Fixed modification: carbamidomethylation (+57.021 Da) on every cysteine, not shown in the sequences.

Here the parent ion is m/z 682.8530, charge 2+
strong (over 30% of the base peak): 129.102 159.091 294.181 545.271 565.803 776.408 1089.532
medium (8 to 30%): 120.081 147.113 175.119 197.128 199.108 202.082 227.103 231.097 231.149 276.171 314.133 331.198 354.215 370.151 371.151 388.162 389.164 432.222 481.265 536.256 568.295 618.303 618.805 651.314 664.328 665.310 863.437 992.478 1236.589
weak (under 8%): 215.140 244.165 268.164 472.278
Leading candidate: KFPESPGGVAYGR
Chance of being right: 99%
PTMs: none | Mass error: +2.2 ppm | Bond coverage: 6 of 12 | Observed mass: 1363.691 Da
Assigned peaks:
ion	m/z
imm. F	120.081
y1	175.119
b2	276.171
int. PES	314.133
y9 2+	432.222
y11 2+	545.271
y12 2+	618.805
y8	776.408
y9	863.437
y10	992.478
y11	1089.532
y12	1236.589

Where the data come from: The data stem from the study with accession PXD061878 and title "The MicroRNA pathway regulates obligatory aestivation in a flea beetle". Organism(s): Psylliodes chrysocephalus. Sample conditions: material: whole body, adult females (pool of 4). The protease here was trypsin. Recorded with HCD fragmentation (instrument: Q Exactive).